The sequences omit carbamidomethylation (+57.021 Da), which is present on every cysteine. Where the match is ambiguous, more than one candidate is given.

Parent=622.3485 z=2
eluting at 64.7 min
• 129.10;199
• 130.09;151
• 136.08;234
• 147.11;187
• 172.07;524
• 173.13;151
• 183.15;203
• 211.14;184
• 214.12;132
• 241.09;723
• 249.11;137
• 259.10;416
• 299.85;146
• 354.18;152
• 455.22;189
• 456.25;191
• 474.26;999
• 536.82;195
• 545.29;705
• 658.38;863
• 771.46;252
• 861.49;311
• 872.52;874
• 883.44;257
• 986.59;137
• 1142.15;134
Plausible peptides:
  NGSLTILAPTEK	high, 99%
Modified residues: none | Formula: C54H94N14O19 | Mass error: +0.4 ppm | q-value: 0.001 | Taxon: Ramazzottius varieornatus | Precursor neutral mass: 1242.682 Da
Fragment annotation: 129.10 is y(1)-H2O, 130.09 is y(1)-NH3, 147.11 is y(1), 172.07 is b(2), 241.09 is b(3)-H2O, 259.10 is b(3), 354.18 is b(4)-H2O, 455.22 is b(5)-H2O, 456.25 is y(4)-H2O, 474.26 is y(4), 536.82 is y(10)²⁺, 545.29 is y(5), 658.38 is y(6), 771.46 is y(7), 872.52 is y(8)

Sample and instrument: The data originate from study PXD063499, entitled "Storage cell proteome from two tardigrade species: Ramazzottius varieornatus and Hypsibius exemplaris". Species in the dataset: Ramazzottius varieornatus and Hypsibius exemplaris. Two tardigrade species with different desiccation tolerance were compared by proteomics of their isolated storage cells, aiming to identify protein differences that could explain the tolerance disparity. Storage cells were isolated from starved adult animals of each species. Experimental condition: material: storage cells; treatment: starved 48 h. Protease used: trypsin. Precursors were fragmented using HCD; instrument: Orbitrap Exploris 480.